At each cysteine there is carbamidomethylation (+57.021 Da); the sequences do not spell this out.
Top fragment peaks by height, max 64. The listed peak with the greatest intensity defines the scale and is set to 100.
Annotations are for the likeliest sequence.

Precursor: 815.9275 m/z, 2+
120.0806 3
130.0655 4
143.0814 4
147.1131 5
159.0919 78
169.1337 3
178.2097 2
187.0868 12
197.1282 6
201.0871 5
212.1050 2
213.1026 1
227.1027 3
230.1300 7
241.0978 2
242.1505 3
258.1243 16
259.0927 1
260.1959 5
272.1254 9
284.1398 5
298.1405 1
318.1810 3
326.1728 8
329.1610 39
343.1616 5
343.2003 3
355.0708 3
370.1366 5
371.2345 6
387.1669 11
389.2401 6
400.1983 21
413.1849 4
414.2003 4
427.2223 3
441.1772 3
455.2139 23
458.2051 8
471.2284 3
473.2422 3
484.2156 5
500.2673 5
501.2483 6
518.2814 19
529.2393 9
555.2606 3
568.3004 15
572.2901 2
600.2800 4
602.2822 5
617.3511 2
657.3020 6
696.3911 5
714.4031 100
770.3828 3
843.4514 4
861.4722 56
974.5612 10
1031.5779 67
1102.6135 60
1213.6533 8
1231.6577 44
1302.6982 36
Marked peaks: 147.1131 y1 +K, 1231.6577 y12, 1302.6982 y13 +A, 143.0814 b2 +AA, 329.1610 b3 +W, 400.1983 b4 +A, 1213.6533 y12-H2O, 159.0919 Imm-W
Possible sequences:
* AAWAALAAACQARTAK, good
Bonds covered: 4 of 15 | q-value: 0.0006 | Source protein: Spectrin beta chain (LOC113495669, A0A7E5VQ84) | Protein's organism: Trichoplusia ni | Measured neutral mass: 1629.840 Da | Residues whose order the peaks leave open: A5-A15

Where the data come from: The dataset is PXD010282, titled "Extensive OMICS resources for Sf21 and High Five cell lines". Species listed for the study: Spodoptera frugiperda and Trichoplusia ni. Sample details: strain: High Five; material: cells; extract: tryptic peptides, high pH reversed-phase prefractionated; method: MaxQuant Andromeda peak list, HCD FTMS. Peptides were generated by digestion with trypsin. Processing: isotope clusters collapsed and converted to charge 1; other peaks left as measured.